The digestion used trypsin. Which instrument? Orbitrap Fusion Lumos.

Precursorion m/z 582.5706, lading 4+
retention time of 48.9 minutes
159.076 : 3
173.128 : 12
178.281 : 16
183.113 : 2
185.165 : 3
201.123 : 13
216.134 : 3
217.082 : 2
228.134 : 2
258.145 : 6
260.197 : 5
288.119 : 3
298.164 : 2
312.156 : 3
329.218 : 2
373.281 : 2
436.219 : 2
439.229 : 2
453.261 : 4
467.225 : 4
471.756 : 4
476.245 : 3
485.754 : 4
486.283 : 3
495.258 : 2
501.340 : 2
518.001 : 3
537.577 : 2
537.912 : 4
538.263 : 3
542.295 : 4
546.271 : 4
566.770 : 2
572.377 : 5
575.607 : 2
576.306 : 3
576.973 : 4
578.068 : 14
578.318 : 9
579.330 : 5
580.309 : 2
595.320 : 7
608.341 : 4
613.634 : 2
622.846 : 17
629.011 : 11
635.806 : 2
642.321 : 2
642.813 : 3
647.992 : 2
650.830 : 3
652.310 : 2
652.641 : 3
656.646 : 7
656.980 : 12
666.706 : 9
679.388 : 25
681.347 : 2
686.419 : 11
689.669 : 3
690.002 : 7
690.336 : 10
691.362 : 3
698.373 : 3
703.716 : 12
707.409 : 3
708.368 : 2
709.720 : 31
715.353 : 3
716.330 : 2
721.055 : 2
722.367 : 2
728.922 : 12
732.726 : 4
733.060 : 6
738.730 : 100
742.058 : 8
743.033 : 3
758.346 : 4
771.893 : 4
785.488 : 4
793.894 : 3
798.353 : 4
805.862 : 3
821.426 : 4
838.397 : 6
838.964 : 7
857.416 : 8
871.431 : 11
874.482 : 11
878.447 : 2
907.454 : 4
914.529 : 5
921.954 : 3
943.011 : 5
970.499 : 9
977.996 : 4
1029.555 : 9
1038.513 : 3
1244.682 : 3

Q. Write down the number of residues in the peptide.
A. Number of residues: 21.

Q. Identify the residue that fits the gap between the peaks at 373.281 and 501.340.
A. Gap 128.059: glutamine (Q), residue mass 128.059.

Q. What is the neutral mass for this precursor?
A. 2326.253 Da, the result of (m/z minus 1.00728) times 4.

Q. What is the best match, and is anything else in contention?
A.
- LSELHAGYVISKDEVNAQILK | high

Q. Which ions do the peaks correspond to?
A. {"a2": 173.13, "b2-H2O": 183.11, "b2": 201.12, "internal-SK": 216.13, "internal-SE": 217.08, "y2": 260.20, "b3-H2O": 312.16, "internal-ISK": 329.22, "y3": 373.28, "b8++": 436.22, "y12+++": 453.26, "internal-SELH": 467.23, "b9++": 485.75, "y13+++": 486.28, "y4": 501.34, "b10++": 542.30, "y5": 572.38, "precursor-H2O++++": 578.07, "precursor-NH3++++": 578.32, "y10++": 579.33, "b5": 580.31, "y11++": 622.85, "y17+++": 629.01, "y18+++": 666.71, "y12++": 679.39, "y6": 686.42, "b13-H2O++": 698.37, "b7": 708.37, "y19+++": 709.72, "y13++": 728.92, "y20+++": 738.73, "b14++": 771.89, "y7": 785.49, "b15++": 821.43, "y15++": 838.96, "b8": 871.43, "y16++": 874.48, "b16++": 878.45, "y8": 914.53, "y17++": 943.01, "b9": 970.50, "b18++": 978.00, "y9": 1029.56, "y11": 1244.68}

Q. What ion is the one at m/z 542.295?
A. It is b10++ at m/z 542.295: the first 10 residues (LSELHAGYVI), charge 2+.

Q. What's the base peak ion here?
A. m/z 738.730 is y20+++: the last 20 residues (SELHAGYVISKDEVNAQILK), charge 3+.

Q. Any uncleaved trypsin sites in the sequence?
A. n = 1; after K12.